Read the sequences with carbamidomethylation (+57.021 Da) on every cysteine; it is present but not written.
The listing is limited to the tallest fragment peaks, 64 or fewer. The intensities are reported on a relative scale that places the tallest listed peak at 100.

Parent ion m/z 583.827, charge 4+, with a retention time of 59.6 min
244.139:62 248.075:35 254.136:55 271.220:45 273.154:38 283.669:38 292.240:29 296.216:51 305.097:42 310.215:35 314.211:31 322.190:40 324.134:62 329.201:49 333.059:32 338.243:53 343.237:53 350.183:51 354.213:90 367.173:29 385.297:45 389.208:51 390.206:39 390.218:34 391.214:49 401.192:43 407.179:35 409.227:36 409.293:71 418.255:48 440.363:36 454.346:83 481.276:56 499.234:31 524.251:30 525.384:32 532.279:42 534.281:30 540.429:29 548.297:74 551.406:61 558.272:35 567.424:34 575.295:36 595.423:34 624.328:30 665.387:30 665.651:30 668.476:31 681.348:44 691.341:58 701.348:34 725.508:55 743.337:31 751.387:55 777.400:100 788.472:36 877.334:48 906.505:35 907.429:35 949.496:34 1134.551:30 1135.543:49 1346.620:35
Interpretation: KIIVLTGAGVSVSCGIPDFRSR (60%) or anything else (40%)
Neutral mass: 2331.279 Da
Peak labels:
418.255 → y3
777.400 → y6
389.208 → y6²⁺
454.346 → b4
567.424 → b5
668.476 → b6
725.508 → b7
244.139 → y2-H2O
548.297 → y4-NH3
338.243 → b3-NH3
949.496 → b19-NH3²⁺
314.211 → VLT internal
391.214 → FRS internal

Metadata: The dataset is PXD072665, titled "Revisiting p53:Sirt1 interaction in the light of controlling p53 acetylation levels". Taxonomy: Homo sapiens. The digesting enzyme was trypsin.